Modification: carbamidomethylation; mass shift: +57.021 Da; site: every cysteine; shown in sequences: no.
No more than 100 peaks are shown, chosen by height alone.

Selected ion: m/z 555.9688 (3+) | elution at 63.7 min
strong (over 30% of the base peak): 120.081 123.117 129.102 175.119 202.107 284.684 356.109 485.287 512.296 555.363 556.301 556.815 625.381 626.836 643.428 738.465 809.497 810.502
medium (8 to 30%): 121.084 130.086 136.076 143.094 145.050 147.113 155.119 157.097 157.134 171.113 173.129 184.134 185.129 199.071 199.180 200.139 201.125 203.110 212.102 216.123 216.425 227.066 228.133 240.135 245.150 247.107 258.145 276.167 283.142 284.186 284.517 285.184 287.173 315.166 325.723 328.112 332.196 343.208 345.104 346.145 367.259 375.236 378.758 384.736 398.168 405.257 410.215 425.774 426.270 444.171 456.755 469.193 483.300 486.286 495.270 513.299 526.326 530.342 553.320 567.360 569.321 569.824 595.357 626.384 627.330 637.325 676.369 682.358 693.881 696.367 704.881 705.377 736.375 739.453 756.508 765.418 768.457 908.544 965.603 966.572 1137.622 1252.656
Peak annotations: 175.119 (y1); 228.133 (int. GVA); 240.135 (b3-H2O); 258.145 (b3); 276.167 (y2); 287.173 (a4); 315.166 (b4); 345.104 (int. DGDG); 375.236 (y3); 405.257 (y7(2+)); 483.300 (y9(2+)); 495.270 (y4-NH3); 512.296 (y4); 513.299 (y4 13C); 569.321 (y11(2+)); 569.824 (y11(2+) 13C); 625.381 (y5); 626.384 (y5 13C); 626.836 (y12(2+)); 637.325 (b14-H2O(2+)); 676.369 (y13(2+)); 696.367 (y14-NH3(2+)); 704.881 (y14(2+)); 705.377 (y14(2+) 13C); 738.465 (y6); 809.497 (y7); 810.502 (y7 13C); 965.603 (y9); 1137.622 (y11); 1252.656 (y12)
Possible peptides:
#1 GSLGVDGDGVALLHVTR: 99%
Modified residues: none; Molecular formula: C71H120N22O24; Intensity explained: 32%; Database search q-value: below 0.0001; From protein: Protein FAM234A (Fam234a, Q8C0Z1); Species: Mus musculus

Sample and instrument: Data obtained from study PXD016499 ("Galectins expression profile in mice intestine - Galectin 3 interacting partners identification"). The sample was sourced from Mus musculus. Conditions of this sample: strain: C57BL/6; material: jejunum enterocytes. Enzyme: trypsin. The experiment used HCD for fragmentation.